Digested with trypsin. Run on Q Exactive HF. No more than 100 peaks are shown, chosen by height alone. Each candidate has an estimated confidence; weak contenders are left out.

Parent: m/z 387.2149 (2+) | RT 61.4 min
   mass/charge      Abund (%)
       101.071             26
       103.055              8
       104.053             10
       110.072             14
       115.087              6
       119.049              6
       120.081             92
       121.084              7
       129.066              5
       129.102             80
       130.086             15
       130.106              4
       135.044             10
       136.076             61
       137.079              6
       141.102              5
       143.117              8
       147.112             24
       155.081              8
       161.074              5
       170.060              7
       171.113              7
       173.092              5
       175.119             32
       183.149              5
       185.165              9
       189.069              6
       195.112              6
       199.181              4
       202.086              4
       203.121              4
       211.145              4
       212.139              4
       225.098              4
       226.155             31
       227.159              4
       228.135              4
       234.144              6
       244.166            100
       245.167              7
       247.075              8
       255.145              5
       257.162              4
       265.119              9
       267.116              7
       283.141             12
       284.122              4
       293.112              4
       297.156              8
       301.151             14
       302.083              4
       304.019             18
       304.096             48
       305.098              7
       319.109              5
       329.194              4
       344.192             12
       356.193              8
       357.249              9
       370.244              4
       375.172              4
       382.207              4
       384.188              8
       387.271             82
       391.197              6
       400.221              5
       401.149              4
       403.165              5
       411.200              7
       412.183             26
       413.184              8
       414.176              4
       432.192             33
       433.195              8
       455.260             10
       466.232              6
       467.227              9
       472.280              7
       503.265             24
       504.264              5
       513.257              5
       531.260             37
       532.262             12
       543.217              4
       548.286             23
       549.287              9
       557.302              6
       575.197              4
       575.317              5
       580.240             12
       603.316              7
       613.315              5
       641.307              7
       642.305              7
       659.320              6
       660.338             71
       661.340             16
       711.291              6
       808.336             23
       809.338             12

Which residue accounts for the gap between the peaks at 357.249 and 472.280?
Spacing 115.031 -> aspartate (D), residue mass 115.027.

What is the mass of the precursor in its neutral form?
A neutral mass of 772.415 Da follows from (m/z − 1.00728) × 2.

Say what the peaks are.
{"244.166": "y2+", "129.102": "y1-H2O+", "660.338": "y6+", "304.096": "GMD internal", "226.155": "y2-H2O+", "147.112": "y1+", "661.340": "y6+ iso1", "130.086": "y1-NH3+", "104.053": "imm. M", "357.249": "y3+", "143.117": "a2+", "472.280": "y4+", "171.113": "b2+", "603.316": "y5+", "245.167": "y2+ iso1", "305.098": "GMD internal iso1", "130.106": "y1-H2O+ iso1", "227.159": "y2-H2O+ iso1"}

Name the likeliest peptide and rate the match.
IGMDLPK, confident, 99%

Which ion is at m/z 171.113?
m/z 171.113: b2+, the first 2 residues (IG), charge 1+.

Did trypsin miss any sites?
No missed cleavages.

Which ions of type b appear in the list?
b2.

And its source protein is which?
Carbamoyl phosphate synthase large chain (carB, A0AAI8QGU9), residues 137 to 143.